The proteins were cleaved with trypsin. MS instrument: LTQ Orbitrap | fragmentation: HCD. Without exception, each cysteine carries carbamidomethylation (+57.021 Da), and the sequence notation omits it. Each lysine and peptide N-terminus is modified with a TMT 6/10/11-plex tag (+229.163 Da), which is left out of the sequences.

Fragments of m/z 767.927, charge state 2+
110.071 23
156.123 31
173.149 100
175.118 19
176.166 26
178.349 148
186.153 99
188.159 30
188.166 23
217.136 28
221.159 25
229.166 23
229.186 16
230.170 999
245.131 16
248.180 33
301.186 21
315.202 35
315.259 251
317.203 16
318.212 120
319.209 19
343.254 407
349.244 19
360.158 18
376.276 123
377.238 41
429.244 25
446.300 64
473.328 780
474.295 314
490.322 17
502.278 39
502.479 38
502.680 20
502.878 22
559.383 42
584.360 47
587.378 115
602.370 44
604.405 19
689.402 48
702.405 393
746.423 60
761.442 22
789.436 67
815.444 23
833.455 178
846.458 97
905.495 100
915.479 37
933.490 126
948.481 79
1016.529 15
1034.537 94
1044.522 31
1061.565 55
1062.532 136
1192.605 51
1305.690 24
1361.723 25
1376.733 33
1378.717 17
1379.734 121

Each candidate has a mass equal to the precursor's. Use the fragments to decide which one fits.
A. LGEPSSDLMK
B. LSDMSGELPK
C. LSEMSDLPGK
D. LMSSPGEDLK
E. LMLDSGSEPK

E, namely LMLDSGSEPK.

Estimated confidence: secure, 99%
Explained peaks: 230.17: intact tag; 473.33: y(2); 343.25: b(1); 702.41: b(4); 474.30: b(2); 315.26: a(1); 833.46: y(6); 1062.53: b(8); 933.49: b(7); 376.28: y(1); 587.38: b(3); 905.50: a(7); 846.46: b(6); 1034.54: a(8); 948.48: y(7); 789.44: b(5); 446.30: a(2); 746.42: y(5); 1061.57: y(8); 1192.61: y(9); 689.40: y(4); 584.36: y(3)-H2O; 602.37: y(3); 559.38: a(3); 915.48: b(7)-H2O; 1044.52: b(8)-H2O; 217.14: int. ML-CO; 815.44: y(6)-H2O; 761.44: a(5); 360.16: int. MLD; 245.13: int. ML